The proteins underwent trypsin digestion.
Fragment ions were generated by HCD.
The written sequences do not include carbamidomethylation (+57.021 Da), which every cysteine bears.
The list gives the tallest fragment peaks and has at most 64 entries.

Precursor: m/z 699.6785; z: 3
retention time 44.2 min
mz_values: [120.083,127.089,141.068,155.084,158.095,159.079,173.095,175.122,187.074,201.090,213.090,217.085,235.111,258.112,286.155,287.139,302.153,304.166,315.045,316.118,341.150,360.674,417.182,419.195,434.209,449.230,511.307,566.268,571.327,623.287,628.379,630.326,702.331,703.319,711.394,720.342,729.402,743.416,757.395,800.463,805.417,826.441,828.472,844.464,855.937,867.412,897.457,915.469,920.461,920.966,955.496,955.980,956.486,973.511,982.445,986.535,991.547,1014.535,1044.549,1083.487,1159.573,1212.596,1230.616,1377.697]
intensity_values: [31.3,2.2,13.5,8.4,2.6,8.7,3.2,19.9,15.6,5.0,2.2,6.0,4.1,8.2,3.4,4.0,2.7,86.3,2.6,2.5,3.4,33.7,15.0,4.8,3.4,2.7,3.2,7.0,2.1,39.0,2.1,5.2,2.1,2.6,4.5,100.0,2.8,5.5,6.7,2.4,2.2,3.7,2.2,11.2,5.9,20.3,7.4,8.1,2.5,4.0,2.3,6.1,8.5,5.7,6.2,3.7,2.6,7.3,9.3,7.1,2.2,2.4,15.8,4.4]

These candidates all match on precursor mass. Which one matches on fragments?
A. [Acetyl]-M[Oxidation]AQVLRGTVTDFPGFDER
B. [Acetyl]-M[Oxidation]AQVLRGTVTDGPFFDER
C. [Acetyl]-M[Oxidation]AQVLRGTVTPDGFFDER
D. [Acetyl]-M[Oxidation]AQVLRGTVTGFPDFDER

A, sequence [Acetyl]-M[Oxidation]AQVLRGTVTDFPGFDER.

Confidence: firm
Ions assigned: 175.122 is y1 +R, 304.166 is y2 +E, 419.195 is y3 +D, 566.268 is y4 +F, 623.287 is y5 +G, 720.342 is y6 +P, 360.674 is y6^2, 867.412 is y7 +F, 434.209 is y7^2, 982.445 is y8 +D, 1083.487 is y9 +T, 805.417 is y14^2, 915.469 is b8, 1230.616 is b11 +VTD, 1377.697 is b12 +F, 897.457 is b16^2, 158.095 is y1-17, 286.155 is y2-18, 287.139 is y2-17, 702.331 is y6-18, 703.319 is y6-17, 757.395 is b14-18^2, 127.089 is int(PG-28), 141.068 is int(GT-18), 155.084 is int(PG), 159.079 is int(GT), 217.085 is int(TD), 302.153 is int(FPG), 417.182 is int(DFPG), 120.083 is immonium F